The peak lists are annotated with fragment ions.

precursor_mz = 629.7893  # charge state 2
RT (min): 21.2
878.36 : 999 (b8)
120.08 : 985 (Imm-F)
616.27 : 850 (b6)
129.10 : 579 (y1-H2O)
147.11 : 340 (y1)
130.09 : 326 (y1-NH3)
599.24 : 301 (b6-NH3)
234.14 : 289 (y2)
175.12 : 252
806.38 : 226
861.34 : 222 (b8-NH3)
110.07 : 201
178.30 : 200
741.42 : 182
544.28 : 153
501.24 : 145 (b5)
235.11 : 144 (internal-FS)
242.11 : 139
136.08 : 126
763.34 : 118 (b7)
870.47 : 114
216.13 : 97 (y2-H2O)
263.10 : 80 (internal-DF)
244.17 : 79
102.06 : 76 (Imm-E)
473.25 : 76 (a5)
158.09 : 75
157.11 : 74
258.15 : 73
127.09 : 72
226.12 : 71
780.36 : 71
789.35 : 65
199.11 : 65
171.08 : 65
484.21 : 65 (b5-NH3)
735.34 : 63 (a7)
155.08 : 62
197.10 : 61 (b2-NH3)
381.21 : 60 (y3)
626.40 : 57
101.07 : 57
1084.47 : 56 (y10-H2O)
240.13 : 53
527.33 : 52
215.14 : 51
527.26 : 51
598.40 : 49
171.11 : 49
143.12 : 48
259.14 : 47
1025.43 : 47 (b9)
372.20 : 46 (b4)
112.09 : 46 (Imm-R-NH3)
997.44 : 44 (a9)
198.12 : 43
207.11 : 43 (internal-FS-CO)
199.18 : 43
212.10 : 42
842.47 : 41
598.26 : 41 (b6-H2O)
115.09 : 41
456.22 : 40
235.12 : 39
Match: RGTGEDFDFSK
Match confidence: near certain, 99%
Chemical formula: C54H79N15O20
Calculated monoisotopic mass: 1257.5626 Da
Intensity explained: 66%
Backbone bonds with an ion: 7 of 10
Protein's organism: Scylla paramamosain
Order taken from the database: R1-G4

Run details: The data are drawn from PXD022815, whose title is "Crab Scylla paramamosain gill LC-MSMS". The origin of the sample is Scylla paramamosain. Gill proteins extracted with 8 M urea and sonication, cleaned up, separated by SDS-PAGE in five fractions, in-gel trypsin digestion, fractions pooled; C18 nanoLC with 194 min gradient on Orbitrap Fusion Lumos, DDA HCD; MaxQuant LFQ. Proteolytic enzyme: trypsin. The spectra come from Orbitrap Fusion Lumos, and fragmentation was by HCD.